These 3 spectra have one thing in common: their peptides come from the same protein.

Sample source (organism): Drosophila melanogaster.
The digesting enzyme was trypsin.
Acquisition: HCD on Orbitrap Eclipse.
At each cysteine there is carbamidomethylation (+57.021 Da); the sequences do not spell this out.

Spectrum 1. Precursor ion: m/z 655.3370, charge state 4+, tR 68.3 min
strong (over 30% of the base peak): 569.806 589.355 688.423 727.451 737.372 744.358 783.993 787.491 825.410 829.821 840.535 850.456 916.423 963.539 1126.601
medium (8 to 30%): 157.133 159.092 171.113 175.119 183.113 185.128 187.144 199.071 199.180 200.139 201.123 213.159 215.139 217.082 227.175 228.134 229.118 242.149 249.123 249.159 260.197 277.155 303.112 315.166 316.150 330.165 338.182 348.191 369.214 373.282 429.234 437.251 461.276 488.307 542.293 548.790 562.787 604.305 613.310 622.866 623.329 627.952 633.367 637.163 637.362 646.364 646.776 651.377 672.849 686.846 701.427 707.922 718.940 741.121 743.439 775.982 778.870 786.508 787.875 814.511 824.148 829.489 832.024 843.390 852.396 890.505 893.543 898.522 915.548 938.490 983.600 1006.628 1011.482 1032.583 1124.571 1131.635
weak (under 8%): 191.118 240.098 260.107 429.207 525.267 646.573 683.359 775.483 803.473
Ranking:
#1 SQRKGFCFITFDSEQVVTDLLK, 0.99
Fragment ions: 187.144 y3^2 | 199.071 b2-NH3 | 260.197 y2 | 316.150 internal-VTD | 330.165 internal-TDL | 373.282 y3 | 429.234 internal-VTDL | 488.307 y4 | 562.787 b9^2 | 589.355 y5 | 604.305 b10-H2O^2 | 613.310 b10^2 | 686.846 b11^2 | 688.423 y6 | 744.358 b12^2 | 778.870 b13-H2O^2 | 787.491 y7 | 787.875 b13^2 | 843.390 b14-H2O^2 | 852.396 b14^2 | 898.522 y8-NH3 | 915.548 y8 | 916.423 b15^2 | 1011.482 b8 | 1124.571 b9 | 1131.635 y10
Likely also present: ALYLLNWVYR, charge 2, m/z 655.87; its peaks: 175.119 y1 | 185.128 b2 | 338.182 y2 | 348.191 b3 | 437.251 y3 | 461.276 b4 | 623.329 y4 | 737.372 y5 | 850.456 y6 | 963.539 y7 | 1126.601 y8

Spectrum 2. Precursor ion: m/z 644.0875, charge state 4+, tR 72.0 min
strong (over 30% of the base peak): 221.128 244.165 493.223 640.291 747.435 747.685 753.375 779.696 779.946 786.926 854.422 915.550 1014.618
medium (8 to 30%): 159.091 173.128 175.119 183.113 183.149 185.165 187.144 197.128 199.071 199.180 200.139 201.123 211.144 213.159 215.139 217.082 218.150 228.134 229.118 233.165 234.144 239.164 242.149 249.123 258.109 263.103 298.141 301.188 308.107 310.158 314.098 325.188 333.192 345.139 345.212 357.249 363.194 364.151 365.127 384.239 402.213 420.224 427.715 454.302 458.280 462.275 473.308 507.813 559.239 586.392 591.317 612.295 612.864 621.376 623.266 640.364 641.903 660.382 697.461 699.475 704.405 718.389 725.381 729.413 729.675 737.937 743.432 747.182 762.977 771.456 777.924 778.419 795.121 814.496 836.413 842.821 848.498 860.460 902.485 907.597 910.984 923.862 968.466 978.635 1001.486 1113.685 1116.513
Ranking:
#1 KGFCFITFDSEQVVTDLLKTPK, 0.99
Fragment ions: 173.128 internal-VT-CO | 183.113 internal-VT-H2O | 187.144 internal-IT-CO | 197.128 internal-IT-H2O | 199.071 internal-SE-H2O | 200.139 internal-QV-CO | 201.123 internal-VT | 215.139 internal-IT | 217.082 internal-SE | 221.128 internal-TF-CO | 228.134 internal-QV | 229.118 internal-DL | 244.165 y2 | 249.123 internal-TF | 258.109 internal-EQ | 263.103 internal-FD | 308.107 internal-FC | 333.192 b3 | 345.139 internal-SEQ | 345.212 y3 | 364.151 internal-TFD | 365.127 internal-GFC | 427.715 b7^2 | 458.280 y8^2 | 473.308 y4 | 493.223 b4 | 507.813 y9^2 | 586.392 y5 | 612.295 a5 | 612.864 y11-NH3^2 | 621.376 y11^2 | 623.266 b5-NH3 | 640.291 b5 | 699.475 y6 | 725.381 a6 | 729.413 y13^2 | 753.375 b6 | 777.924 y14-H2O^2 | 778.419 y14-NH3^2 | 786.926 y14^2 | 814.496 y7 | 836.413 b7-H2O | 854.422 b7 | 860.460 y15^2 | 910.984 y16^2 | 915.550 y8 | 1001.486 b8 | 1014.618 y9 | 1113.685 y10 | 1116.513 b9

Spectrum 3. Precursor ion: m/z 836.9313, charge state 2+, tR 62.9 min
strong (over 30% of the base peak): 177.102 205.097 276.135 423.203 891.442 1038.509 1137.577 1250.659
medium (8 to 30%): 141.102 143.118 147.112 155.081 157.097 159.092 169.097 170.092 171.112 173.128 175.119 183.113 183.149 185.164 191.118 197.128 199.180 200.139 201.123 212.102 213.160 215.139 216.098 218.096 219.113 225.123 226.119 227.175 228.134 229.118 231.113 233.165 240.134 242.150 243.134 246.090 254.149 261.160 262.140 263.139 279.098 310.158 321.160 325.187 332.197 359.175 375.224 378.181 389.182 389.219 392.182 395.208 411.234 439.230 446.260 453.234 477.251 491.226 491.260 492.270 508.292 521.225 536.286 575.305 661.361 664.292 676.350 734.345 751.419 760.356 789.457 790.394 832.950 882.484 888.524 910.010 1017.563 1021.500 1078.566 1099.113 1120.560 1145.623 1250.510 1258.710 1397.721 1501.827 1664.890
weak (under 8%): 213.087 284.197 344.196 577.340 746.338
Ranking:
#1 GFAFIVFTNTEAIDK, 0.99
Fragment ions: 147.112 y1 | 177.102 a2 | 205.097 b2 | 262.140 y2 | 276.135 b3 | 332.197 internal-AFI | 375.224 y3 | 395.208 a4 | 423.203 b4 | 446.260 y4 | 508.292 a5 | 536.286 b5 | 575.305 y5 | 676.350 y6 | 790.394 y7 | 891.442 y8 | 1038.509 y9 | 1120.560 y10-NH3 | 1137.577 y10 | 1250.659 y11 | 1397.721 y12
Likely also present: ELIDYIVYGSVIQEVKTSNIAR, charge 3, m/z 837.46; its peaks: 175.119 y1 | 243.134 b2 | 661.361 y6 | 789.457 y7 | 888.524 y8 | 1017.563 y9 | 1145.623 y10 | 1258.710 y11 | 1501.827 y14 | 1664.890 y15

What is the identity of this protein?
RNA-binding protein squid (sqd, Q08473).

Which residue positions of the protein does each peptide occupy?
GFAFIVFTNTEAIDK (98-112), SQRKGFCFITFDSEQVVTDLLK (174-195), KGFCFITFDSEQVVTDLLKTPK (177-198).

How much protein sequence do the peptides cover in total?
The protein has 344 residues and they cover 40 of them (12%).